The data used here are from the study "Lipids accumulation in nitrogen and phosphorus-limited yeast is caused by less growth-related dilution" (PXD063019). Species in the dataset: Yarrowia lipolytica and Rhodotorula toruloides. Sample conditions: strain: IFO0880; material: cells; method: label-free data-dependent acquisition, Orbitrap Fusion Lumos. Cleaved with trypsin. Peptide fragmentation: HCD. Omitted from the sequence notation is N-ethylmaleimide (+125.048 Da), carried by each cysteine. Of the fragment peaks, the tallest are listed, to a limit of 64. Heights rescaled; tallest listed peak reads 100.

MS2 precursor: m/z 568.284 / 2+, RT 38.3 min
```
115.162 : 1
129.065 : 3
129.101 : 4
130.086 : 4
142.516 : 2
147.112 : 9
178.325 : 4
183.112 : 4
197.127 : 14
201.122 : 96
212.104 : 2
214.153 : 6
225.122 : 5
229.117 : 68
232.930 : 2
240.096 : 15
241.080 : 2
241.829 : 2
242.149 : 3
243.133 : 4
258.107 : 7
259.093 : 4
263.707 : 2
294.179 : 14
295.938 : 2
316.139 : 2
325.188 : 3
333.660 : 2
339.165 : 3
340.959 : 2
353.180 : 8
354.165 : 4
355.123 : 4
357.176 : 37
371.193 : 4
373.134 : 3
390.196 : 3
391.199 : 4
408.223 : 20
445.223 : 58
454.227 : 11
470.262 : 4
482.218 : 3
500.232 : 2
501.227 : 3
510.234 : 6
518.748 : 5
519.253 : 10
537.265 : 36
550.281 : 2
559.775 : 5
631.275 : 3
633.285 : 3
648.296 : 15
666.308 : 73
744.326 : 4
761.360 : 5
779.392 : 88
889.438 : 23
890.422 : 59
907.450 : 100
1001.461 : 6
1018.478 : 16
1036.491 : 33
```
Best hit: VEQLEENFK (confidence 99%)
Elemental formula: C50H78N12O18; Monoisotopic mass: 1134.5557 Da; Share of listed intensity explained: 92%; Cleavages seen: 8 of 8; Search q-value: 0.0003; Residues whose order the peaks leave open: none
Fragment ions:
m/z 129.101: y1-H2O+
m/z 130.086: y1-NH3+
m/z 147.112: y1+
m/z 201.122: a2+
m/z 214.153: QL-CO internal
m/z 225.122: LE-H2O internal
m/z 229.117: b2+
m/z 240.096: EQ-H2O internal
m/z 241.080: EE-H2O internal
m/z 242.149: QL internal
m/z 243.133: LE internal
m/z 258.107: EQ internal
m/z 259.093: EE internal
m/z 294.179: y2+
m/z 333.660: y5++
m/z 339.165: b3-H2O+
m/z 353.180: EQL-H2O internal
m/z 355.123: EEN-H2O internal
m/z 357.176: b3+
m/z 371.193: EQL internal
m/z 373.134: EEN internal
m/z 390.196: y6++
m/z 391.199: y3-NH3+
m/z 408.223: y3+
m/z 445.223: y7-H2O++
m/z 454.227: y7++
m/z 470.262: b4+
m/z 500.232: EQLE internal
m/z 510.234: y8-NH3++
m/z 518.748: y8++
m/z 519.253: y4-H2O+
m/z 537.265: y4+
m/z 559.775: prec-NH3++
m/z 648.296: y5-H2O+
m/z 666.308: y5+
m/z 779.392: y6+
m/z 889.438: y7-H2O+
m/z 890.422: y7-NH3+
m/z 907.450: y7+
m/z 1018.478: y8-H2O+
m/z 1036.491: y8+